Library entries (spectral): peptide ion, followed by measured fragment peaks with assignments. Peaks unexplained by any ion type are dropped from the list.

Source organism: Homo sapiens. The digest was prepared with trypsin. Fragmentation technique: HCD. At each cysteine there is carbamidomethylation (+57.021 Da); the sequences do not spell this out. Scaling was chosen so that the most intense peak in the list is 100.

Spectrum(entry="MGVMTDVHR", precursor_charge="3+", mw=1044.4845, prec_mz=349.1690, mz_array=[74.0606, 88.0397, 104.0531, 110.0715, 112.0865, 129.1022, 156.5928, 157.0970, 157.1080, 158.0924, 175.1188, 189.0695, 205.1001, 206.1261, 217.0807, 233.0930, 288.1361, 295.1506, 305.1588, 312.1775, 379.6819, 394.2218, 411.2455, 526.2729, 627.3203, 758.3591], intensity_array=[10, 4, 100, 11, 1, 51, 6, 10, 2, 3, 34, 6, 5, 7, 1, 2, 4, 1, 2, 11, 5, 1, 18, 16, 29, 17], ion=["imm(T)", "imm(D)", "imm(M)", "imm(H)", "imm(R-17)", "int. GV-28", "y2^2", "int. GV", "y1-18", "y1-17", "y1", "b2", "int. MT-28", "y3^2", "int. TD", "int. MT", "b3", "y2-17", "y5-18^2", "y2", "y6^2", "y3-17", "y3", "y4", "y5", "y6"])
Certainty: secure, 99%

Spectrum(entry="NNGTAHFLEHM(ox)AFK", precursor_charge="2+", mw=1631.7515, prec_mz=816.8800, mz_array=[120.0812, 129.1023, 130.0865, 147.1126, 212.0661, 229.0925, 276.1706, 286.1128, 294.1807, 365.2173, 369.1492, 440.1889, 448.2563, 512.2522, 556.2861, 561.2609, 567.2612, 588.2892, 595.2566, 626.2651, 634.7755, 649.3108, 661.7864, 670.2935, 702.8366, 725.3004, 742.3276, 784.8810, 808.3726, 891.4302, 974.5039, 984.4507, 1038.5095, 1121.5012, 1175.5728], intensity_array=[10, 38, 7, 26, 8, 35, 6, 19, 36, 30, 11, 21, 25, 8, 10, 32, 9, 7, 26, 9, 28, 23, 10, 11, 10, 17, 32, 100, 29, 22, 39, 29, 37, 10, 20], ion=["imm(F)", "y1-18", "y1-17", "y1", "b2-17", "b2", "y2-18", "b3", "y2", "y3", "b4-18", "b5-18", "y4-64", "y4", "y9-64^2", "b10^2", "a6", "y9^2", "b6", "b11-17^2", "b11^2", "y5", "b12-17^2", "b12^2", "y12^2", "b7-17", "b7", "precursor-64^2", "precursor-17^2", "y7", "y8-64", "b9", "y8", "b10", "y9"])
Certainty: secure, 99%

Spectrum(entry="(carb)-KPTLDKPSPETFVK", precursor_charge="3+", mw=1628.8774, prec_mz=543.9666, mz_array=[120.0808, 129.1022, 130.0861, 144.1130, 147.1124, 157.0974, 171.1129, 181.0969, 185.0919, 187.1438, 199.1078, 215.1388, 226.1540, 227.1022, 244.1286, 246.1808, 252.1333, 269.1590, 312.1782, 328.1501, 330.1639, 353.1811, 360.7007, 370.2020, 393.2488, 411.1861, 427.2159, 428.2129, 452.7422, 486.9332, 487.2655, 494.2967, 516.7936, 517.2907, 574.2980, 581.2932, 598.3110, 630.8421, 672.3661, 672.8645, 681.3689, 709.3863, 720.3904, 729.8919, 742.4069, 807.4250, 886.4620, 904.4764, 1032.5732, 1147.6045], intensity_array=[37, 85, 27, 5, 43, 6, 13, 11, 12, 15, 22, 16, 4, 11, 25, 13, 27, 4, 19, 10, 5, 12, 19, 5, 9, 4, 18, 4, 15, 67, 100, 17, 10, 13, 20, 13, 5, 18, 11, 13, 65, 5, 46, 38, 20, 19, 6, 82, 5, 5], ion=["imm(F)", "y1-18", "y1-17", "a1", "y1", "int. PS-28", "int. PT-28", "int. PT-18", "int. PS", "int. TL-28", "int. PT", "int. TL", "int. KP", "int. PE", "int. DK", "y2", "b2-17", "b2", "y5^2", "int. PET", "int. TLD", "b3-17", "y6^2", "b3", "y3", "int. PSPE", "int. PTLD", "int. DKPS", "y8^2", "y13^3", "y13^3 isotope", "y4", "y9^2", "y9^2 isotope", "y10^2", "b5-17", "b5", "y11^2", "y12-18^2", "y12-17^2", "y12^2", "b6-17", "y6", "y13^2", "b13^2", "y7", "y8-18", "y8", "y9", "y10"])
Certainty: secure, 99%

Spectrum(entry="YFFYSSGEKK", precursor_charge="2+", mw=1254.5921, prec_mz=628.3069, mz_array=[102.0553, 120.0810, 129.1025, 130.0863, 136.0759, 147.1130, 275.2069, 283.1445, 311.1391, 458.2056, 546.7719, 548.3029, 619.3047, 635.3365, 798.3979, 945.4668], intensity_array=[6, 47, 60, 19, 61, 40, 11, 100, 49, 4, 11, 10, 22, 24, 40, 79], ion=["imm(E)", "imm(F)", "y1-18", "y1-17", "imm(Y)", "y1", "y2", "a2", "b2", "b3", "y9^2", "y5", "precursor-18^2", "y6", "y7", "y8"])
Certainty: probable, 90%

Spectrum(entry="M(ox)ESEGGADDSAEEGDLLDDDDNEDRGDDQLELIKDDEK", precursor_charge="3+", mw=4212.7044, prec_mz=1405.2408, mz_array=[102.0550, 129.1021, 213.0865, 243.1335, 249.0899, 258.1441, 259.0741, 276.1538, 277.0851, 346.1060, 364.1166, 391.1815, 475.1480, 493.1598, 506.2078, 616.2913, 634.3039, 747.3893, 837.4194, 860.4711, 894.9330, 959.4529, 989.5121, 1016.4727, 1073.9939, 1131.5066, 1189.0148, 1189.5217, 1213.6307, 1230.6597, 1246.5272, 1303.0701, 1345.6851, 1359.6122, 1360.1136, 1445.6381, 1501.6583, 1610.2000, 1653.7264, 1654.2170, 1852.2712, 1861.2723], intensity_array=[8, 13, 10, 11, 36, 15, 48, 11, 100, 10, 34, 39, 9, 11, 31, 9, 89, 29, 18, 36, 12, 9, 10, 42, 27, 35, 17, 27, 11, 28, 48, 30, 12, 14, 36, 29, 12, 11, 11, 33, 10, 12], ion=["imm(E)", "y1-18", "b2-64", "int. LE", "a2", "y2-18", "b2-18", "y2", "b2", "b3-18", "b3", "y3", "b4-18", "b4", "y4", "y5-18", "y5", "y6", "y14^2", "y7", "y15^2", "y16^2", "y8", "y17^2", "y18^2", "y19^2", "y20^2", "y20^2 isotope", "y10-17", "y10", "y21^2", "y22^2", "y11", "y23^2", "y23^2 isotope", "y25^2", "y26-17^2", "y28^2", "y29^2", "y29^2 isotope", "y34-18^2", "y34^2"])
Certainty: secure, 98%